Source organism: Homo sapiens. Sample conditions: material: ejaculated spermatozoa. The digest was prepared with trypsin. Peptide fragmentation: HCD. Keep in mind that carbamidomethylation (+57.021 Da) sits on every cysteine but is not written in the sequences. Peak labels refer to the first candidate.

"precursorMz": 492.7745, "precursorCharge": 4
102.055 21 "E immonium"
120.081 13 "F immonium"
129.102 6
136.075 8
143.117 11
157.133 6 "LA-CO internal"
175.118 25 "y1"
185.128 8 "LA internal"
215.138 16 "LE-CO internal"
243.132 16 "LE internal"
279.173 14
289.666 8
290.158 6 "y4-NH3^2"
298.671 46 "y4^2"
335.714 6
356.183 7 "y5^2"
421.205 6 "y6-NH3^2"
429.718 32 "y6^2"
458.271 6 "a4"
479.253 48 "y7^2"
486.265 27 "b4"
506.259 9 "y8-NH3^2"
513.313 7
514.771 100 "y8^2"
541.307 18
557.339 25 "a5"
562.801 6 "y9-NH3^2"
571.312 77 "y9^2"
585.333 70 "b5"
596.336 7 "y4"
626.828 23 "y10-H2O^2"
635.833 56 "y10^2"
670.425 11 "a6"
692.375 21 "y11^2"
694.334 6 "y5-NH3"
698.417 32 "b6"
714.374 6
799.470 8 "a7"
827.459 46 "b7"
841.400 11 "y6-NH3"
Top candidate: LRDTVLELAVFDQHRR, 0.99
Chemical formula: C86H142N28O25
Calculated mass: 1967.0701 Da
Precursor error: -0.6 ppm
Intensity explained: 90%
From protein: Nuclear pore membrane glycoprotein 210-like (NUP210L, Q5VU65)
Order not fixed by the main ion series: L1-T4, Q13-R15